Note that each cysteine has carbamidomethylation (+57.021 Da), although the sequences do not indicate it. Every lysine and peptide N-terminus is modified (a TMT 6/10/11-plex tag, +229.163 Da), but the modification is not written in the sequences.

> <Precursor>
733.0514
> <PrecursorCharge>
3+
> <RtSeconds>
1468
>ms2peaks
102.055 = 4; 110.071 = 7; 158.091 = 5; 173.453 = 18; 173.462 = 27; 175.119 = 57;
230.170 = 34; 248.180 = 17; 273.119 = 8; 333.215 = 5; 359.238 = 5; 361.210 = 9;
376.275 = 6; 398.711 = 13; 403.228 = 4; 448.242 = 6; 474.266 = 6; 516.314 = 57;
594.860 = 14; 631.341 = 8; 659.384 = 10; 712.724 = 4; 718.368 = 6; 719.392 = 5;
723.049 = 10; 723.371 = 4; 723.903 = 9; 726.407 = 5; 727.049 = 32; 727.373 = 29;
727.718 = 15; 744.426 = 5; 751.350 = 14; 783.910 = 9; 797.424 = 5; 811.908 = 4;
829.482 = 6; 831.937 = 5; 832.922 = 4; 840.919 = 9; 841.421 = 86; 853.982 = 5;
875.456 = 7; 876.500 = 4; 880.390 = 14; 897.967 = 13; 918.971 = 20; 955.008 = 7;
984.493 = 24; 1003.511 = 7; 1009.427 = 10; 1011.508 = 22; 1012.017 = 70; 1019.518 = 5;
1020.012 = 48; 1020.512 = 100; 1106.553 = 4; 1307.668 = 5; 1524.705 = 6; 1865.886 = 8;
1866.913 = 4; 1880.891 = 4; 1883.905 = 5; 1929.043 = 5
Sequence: MSSSEEESKIDLLDR (prob. 99%)
Modified residues: only the fixed ones | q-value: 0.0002 | From protein: Tyrosine--tRNA ligase, cytoplasmic (YARS1, P54577) | Protein positions: 223-237 | Observed mass: 2196.132 Da | Order not fixed by the main ion series: S4-E5, S8-K9, L13-D14
Marked peaks:
- 102.055: immonium E
- 158.091: y(1)-NH3
- 175.119: y(1)
- 230.170: tag ion
- 273.119: y(2)-NH3
- 333.215: a(1)
- 361.210: b(1)
- 403.228: y(3)
- 448.242: b(2)
- 516.314: y(4)
- 594.860: y(8) 2+
- 631.341: y(5)
- 659.384: y(9) 2+
- 723.903: y(10) 2+
- 726.407: y(6)-H2O
- 727.049: parent-H2O 3+
- 744.426: y(6)
- 751.350: b(5)
- 783.910: b(10) 2+
- 831.937: y(12) 2+
- 841.421: b(11) 2+
- 875.456: y(13) 2+
- 880.390: b(6)
- 897.967: b(12) 2+
- 918.971: y(14) 2+
- 1003.511: b(14)-NH3 2+
- 1009.427: b(7)
- 1012.017: b(14) 2+

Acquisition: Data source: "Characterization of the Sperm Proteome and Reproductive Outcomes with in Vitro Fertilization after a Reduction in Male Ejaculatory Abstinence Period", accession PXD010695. Taxon: Homo sapiens. Protease used: trypsin. Which instrument and fragmentation? Orbitrap Fusion and HCD.